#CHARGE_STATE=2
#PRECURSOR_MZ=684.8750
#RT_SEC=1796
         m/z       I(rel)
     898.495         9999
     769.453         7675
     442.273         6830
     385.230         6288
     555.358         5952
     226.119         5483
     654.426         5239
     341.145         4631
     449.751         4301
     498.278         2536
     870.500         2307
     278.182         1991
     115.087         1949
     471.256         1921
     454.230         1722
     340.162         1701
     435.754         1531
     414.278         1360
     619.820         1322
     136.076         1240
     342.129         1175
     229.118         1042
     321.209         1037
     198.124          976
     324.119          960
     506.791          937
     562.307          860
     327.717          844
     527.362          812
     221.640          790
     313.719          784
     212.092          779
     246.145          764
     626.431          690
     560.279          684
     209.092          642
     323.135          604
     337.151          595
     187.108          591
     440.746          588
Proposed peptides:
- [TMTpro]-HLVDEPQNL | 0.99
PTMs: a TMTpro tag on the N-terminus
Monoisotopic mass: 1367.7370 Da
Protein: Albumin (ALB, P02769)
Location: 402-410
Precursor neutral mass: 1367.735 Da
Order taken from the database: N8-L9
Assignments: 198.124 is int PQ-CO; 226.119 is int PQ; 229.118 is y2-NH3; 246.145 is y2; 324.119 is int DEP-H2O; 340.162 is int PQN; 342.129 is int DEP; 385.230 is b4^2; 414.278 is a1; 440.746 is b5-H2O^2; 442.273 is b1; 449.751 is b5^2; 454.230 is y4-NH3; 471.256 is y4; 498.278 is b6^2; 527.362 is a2; 555.358 is b2; 562.307 is b7^2; 626.431 is a3; 654.426 is b3; 769.453 is b4; 870.500 is a5; 898.495 is b5

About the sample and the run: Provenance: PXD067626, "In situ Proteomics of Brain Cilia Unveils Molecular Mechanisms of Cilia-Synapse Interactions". The material is from Mus musculus. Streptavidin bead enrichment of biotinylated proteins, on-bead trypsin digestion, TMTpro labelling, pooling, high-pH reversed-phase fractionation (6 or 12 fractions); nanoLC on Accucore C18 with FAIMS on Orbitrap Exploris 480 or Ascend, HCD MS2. Experimental condition: extract: streptavidin-enriched biotinylated proteins; fraction: fraction 2. Cleaved with trypsin. Fragmentation method: HCD.